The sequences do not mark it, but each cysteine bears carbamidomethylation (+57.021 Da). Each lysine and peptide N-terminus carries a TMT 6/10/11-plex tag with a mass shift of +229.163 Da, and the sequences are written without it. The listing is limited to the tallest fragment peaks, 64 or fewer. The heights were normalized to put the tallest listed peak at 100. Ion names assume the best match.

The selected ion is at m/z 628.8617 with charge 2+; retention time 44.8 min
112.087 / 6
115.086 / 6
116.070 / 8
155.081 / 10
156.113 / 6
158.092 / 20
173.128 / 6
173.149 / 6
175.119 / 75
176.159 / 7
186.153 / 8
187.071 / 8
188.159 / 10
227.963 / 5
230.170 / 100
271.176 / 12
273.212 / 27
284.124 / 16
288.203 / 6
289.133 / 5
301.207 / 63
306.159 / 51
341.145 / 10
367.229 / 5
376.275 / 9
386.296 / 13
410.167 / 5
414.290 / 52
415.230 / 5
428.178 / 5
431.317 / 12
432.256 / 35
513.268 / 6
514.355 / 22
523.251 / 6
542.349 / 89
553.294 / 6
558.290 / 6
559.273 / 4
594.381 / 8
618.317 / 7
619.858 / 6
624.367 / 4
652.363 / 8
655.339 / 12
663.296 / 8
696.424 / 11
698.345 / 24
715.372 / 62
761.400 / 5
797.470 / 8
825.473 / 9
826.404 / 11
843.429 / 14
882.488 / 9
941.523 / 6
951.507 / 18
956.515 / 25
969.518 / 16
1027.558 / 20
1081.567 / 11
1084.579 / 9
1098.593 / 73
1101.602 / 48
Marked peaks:
175.119: y1+ +R
288.203: y2+ +L
432.256: y4+ +GS
618.317: y6+ +GE
715.372: y7+ +P
843.429: y8+ +Q
956.515: y9+ +L
301.207: b1+ +A
414.290: b2+ +L
542.349: b3+ +Q
696.424: b5+ +PG
825.473: b6+ +E
882.488: b7+ +G
969.518: b8+ +S
158.092: y1-NH3+
271.176: y2-NH3+
415.230: y4-NH3+
698.345: y7-NH3+
826.404: y8-NH3+
951.507: b8-H2O+
273.212: a1+
386.296: a2+
514.355: a3+
797.470: a6+
941.523: a8+
619.858: precursor-H2O++
155.081: internal-PG
187.071: internal-GE
284.124: internal-PGE
341.145: internal-PGEG
428.178: internal-PGEGS
112.087: immonium R-NH3
230.170: cleaved tag
Likeliest peptide: ALQPGEGSLR 0.99
Modified residues: only the fixed ones | Monoisotopic mass: 1255.7087 Da | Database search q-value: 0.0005 | Precursor neutral mass: 1255.709 Da | Cleavage: one end was not made by the enzyme

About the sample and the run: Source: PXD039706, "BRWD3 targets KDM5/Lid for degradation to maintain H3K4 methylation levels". Species of origin: Drosophila melanogaster. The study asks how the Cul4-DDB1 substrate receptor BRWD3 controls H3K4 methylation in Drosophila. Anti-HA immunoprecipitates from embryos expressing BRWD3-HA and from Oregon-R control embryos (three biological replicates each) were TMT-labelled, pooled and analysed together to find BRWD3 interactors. Conditions of this sample: material: embryos; time: 18-24 h after egg laying; extract: anti-HA immunoprecipitation; mixed conditions: BRWD3-HA IP and Oregon-R control IP, 3 replicates each. Peptides were generated by digestion with trypsin. Fragment spectra were generated by HCD and measured on Orbitrap Fusion.